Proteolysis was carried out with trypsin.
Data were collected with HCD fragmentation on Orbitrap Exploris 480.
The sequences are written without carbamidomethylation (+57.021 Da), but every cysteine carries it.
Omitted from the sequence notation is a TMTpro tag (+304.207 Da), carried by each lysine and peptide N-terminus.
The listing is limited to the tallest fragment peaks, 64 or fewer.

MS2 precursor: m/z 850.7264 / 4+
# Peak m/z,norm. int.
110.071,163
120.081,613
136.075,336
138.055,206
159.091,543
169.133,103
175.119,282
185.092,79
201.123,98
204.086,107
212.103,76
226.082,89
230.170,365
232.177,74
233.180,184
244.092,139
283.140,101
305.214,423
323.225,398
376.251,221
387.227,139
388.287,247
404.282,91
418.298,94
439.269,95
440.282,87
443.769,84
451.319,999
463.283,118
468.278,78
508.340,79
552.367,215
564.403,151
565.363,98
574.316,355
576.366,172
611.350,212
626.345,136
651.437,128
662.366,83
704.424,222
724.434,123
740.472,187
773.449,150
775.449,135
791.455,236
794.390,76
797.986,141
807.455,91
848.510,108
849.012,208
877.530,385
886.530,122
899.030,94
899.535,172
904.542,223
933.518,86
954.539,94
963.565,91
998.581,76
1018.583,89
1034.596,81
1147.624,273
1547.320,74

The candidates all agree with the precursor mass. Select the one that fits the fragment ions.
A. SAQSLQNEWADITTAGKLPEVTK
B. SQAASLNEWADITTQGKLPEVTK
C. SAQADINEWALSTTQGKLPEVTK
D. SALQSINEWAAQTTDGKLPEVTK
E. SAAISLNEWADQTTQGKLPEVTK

The answer is D, SALQSINEWAAQTTDGKLPEVTK. Matched fragment ions of the b and y series: 8 for A, 6 for B, 7 for C, 17 for D and 7 for E.

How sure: 0.98
Matched peaks: y1 = 451.32; Imm-W = 159.09; intact tag = 305.21; y5 = 877.53; b8 = 1147.62; b5 = 791.46; b6 = 904.54; b4 = 704.42; y2 = 552.37; y10(2+) iso1 = 849.01; y8(2+) = 740.47; b3 = 576.37; y11(2+) iso1 = 899.54; b5-H2O = 773.45; y9(2+) = 797.99; y3 = 651.44; b6-H2O = 886.53; b2 = 463.28; y10(2+) = 848.51; y5(2+) = 439.27; y11(2+) = 899.03; b7 = 1018.58; y13(2+) = 998.58